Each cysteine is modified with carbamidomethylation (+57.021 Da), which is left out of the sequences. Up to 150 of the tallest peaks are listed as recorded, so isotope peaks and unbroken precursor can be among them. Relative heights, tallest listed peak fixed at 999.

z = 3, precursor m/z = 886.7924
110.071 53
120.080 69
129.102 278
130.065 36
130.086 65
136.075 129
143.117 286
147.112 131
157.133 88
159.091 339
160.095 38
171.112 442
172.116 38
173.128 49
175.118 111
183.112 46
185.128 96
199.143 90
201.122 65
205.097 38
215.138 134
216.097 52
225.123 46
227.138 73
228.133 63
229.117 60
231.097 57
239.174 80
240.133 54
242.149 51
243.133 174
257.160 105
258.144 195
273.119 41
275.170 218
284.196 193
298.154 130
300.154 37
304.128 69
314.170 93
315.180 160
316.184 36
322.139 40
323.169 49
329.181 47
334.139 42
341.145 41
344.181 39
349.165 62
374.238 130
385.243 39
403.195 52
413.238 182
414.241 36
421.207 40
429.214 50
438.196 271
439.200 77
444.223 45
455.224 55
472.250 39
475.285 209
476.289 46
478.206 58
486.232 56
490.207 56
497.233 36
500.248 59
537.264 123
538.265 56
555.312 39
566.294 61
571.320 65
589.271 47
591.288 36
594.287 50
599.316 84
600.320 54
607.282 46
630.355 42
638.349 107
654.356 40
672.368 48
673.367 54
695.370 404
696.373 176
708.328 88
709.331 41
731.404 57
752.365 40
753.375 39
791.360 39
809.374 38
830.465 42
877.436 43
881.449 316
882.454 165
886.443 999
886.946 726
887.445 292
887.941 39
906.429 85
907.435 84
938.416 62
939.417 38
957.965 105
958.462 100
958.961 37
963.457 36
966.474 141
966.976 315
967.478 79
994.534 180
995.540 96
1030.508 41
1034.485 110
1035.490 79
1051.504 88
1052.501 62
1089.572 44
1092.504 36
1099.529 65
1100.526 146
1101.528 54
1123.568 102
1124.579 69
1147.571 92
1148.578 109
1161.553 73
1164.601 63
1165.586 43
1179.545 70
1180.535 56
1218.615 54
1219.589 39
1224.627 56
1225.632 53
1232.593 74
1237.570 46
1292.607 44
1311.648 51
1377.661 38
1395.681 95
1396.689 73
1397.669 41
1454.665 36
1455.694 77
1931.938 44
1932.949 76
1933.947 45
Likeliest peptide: VALEWKPPQDVGNTELWGYTVQK
Chance of being right: 99%
Chemical formula: C123H184N30O36
Mass error: +2.4 ppm
Cleavages seen: 17 of 22
Precursor neutral mass: 2657.355 Da
Peak labels: y1-18 129.102, y1-17 130.086, imm Y 136.075, a2 143.117, y1 147.112, int. AL-28 157.133, imm W 159.091, imm W 13C 160.095, b2 171.112, b2 13C 172.116, int. TV-28 173.128, int. TV-18 183.112, int. AL 185.128, int. TV 201.122, int. LE-28 215.138, int. NT 216.097, int. LE-18 225.123, int. VQ 228.133, int. TE 231.097, int. LE 243.133, y2-18 257.160, y2-17 258.144, int. GNT 273.119, y2 275.170, b3 284.196, int. GYT-18 304.128, int. ALE 314.170, int. WK 315.180, int. WK 13C 316.184, int. GYT 322.139, int. PPQ 323.169, int. TVQ 329.181, int. PQD 341.145, int. TEL 344.181, y3 374.238, a4 385.243, b4 413.238, b4 13C 414.241, int. GYTV 421.207, int. LEW 429.214, int. PPQD 438.196, int. PPQD 13C 439.200, int. EWK 444.223, y4 475.285, y4 13C 476.289, int. ELWG 486.232, int. PQDVG 497.233, int. ALEW 500.248, int. PPQDV 537.264, int. PPQDV 13C 538.265, a5 571.320, int. PPQDVG 594.287, b5 599.316, b5 13C 600.320, y5 638.349, y6 695.370, y6 13C 696.373, y7 881.449, y7 13C 882.454, y17-17(2+) 957.965, y17-17(2+) 13C 958.462, y17-17(2+) 13C2 958.961, y17(2+) 966.474, y17(2+) 13C 966.976, y17(2+) 13C2 967.478, y8 994.534, y8 13C 995.540, y9 1123.568, y9 13C 1124.579, b10-17 1147.571, b10-17 13C 1148.578, b10 1164.601, y10 1224.627, y10 13C 1225.632, y12 1395.681, y12 13C 1396.689, y17 1931.938, y17 13C 1932.949, y17 13C2 1933.947

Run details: The biological material was derived from Homo sapiens. Conditions of this sample: clinical group: histologically normal; time: adult; material: heart; extract: SDS-PAGE gel protein fractionation; method: gel fractionation, LTQ Orbitrap Elite; fraction: 06. The method of fragmentation was HCD.